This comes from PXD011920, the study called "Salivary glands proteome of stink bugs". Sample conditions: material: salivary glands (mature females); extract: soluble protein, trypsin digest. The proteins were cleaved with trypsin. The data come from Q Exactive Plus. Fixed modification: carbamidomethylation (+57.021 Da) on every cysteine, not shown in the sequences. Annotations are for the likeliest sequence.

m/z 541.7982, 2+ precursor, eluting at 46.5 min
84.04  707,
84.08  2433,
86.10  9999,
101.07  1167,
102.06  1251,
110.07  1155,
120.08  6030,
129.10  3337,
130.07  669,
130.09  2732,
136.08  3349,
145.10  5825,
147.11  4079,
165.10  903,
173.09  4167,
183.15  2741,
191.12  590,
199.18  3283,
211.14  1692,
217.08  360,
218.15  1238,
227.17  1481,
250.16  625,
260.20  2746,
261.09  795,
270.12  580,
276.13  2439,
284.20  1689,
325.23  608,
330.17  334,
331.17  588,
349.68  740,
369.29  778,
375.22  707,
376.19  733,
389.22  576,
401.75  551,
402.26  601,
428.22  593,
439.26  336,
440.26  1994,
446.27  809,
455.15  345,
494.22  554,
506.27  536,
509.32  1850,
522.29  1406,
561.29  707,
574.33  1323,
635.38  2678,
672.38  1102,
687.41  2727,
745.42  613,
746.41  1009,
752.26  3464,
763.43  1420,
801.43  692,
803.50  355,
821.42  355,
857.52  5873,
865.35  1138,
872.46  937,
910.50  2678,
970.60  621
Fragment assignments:
147.11 → y1 +K
260.20 → y2 +I
375.22 → y3 +D
522.29 → y4 +F
635.38 → y5 +L
763.43 → y6 +Q
910.50 → y7 +F
173.09 → b2 +TA
129.10 → y1-H2O
130.09 → y1-NH3
745.42 → y6-H2O
746.41 → y6-NH3
145.10 → a2
276.13 → internal FQ
376.19 → internal LFD
389.22 → internal FQL
84.04 → immonium Q-NH3
84.08 → immonium K-NH3
86.10 → immonium L/I
101.07 → immonium Q
120.08 → immonium F
Best candidate: TAFQLFDIK (high)
Elemental formula: C52H79N11O14
Theoretical neutral mass: 1081.5808 Da
Mass error: +1.0 ppm
Explained intensity: 52%
Bond coverage: 7 of 8
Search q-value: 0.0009
Observed mass: 1081.582 Da
Stretches of unproven order: T1-A2